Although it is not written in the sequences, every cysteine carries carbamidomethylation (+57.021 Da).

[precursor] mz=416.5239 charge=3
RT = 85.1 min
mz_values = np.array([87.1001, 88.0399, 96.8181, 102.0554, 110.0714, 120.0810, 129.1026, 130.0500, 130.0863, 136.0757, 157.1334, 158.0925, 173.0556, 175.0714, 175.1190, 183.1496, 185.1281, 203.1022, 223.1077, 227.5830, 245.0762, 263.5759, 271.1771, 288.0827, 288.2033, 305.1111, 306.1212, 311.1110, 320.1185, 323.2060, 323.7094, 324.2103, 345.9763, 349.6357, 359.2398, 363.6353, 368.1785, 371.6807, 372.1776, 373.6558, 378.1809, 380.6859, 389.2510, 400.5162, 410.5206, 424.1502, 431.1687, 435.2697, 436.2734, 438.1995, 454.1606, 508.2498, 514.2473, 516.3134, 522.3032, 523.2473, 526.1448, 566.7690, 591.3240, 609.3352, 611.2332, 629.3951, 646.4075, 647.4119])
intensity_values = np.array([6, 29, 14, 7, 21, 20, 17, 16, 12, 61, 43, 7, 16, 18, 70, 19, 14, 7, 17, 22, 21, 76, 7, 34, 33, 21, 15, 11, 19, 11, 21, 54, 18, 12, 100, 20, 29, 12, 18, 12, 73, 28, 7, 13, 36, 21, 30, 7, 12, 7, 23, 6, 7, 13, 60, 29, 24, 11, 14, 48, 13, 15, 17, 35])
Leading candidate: DSGLDISYALR, carrying a calcium ion in place of two protons (+37.947 Da) at an undetermined site
Conf.: high
Protein: Ketol-acid reductoisomerase (NADP(+)) (ilvC, P58256) | Protein positions: 58-68 | Neutral mass: 1246.550 Da
Peak assignments: 88.04 [a(1)], 136.08 [imm(Y)], 158.09 [y(1)-NH3], 175.07 [a(2)], 175.12 [y(1)], 271.18 [y(2)-NH3], 288.20 [y(2)], 359.24 [y(3)], 378.18 [y(10)^3+], 410.52 [p-H2O^3+], 438.20 [y(7)^2+], 514.25 [y(9)-H2O^2+], 522.30 [y(4)], 523.25 [y(9)^2+], 526.14 [b(5)], 566.77 [y(10)^2+], 591.32 [y(5)-H2O], 609.34 [y(5)]

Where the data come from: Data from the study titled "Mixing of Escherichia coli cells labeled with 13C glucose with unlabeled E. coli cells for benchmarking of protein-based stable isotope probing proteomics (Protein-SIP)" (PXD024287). Sample source (organism): Escherichia coli. The sample: strain: K-12; material: cell pellet; medium: M9 minimal medium with glucose. The digest was prepared with trypsin. Instrument and fragmentation method: Q Exactive Plus, HCD.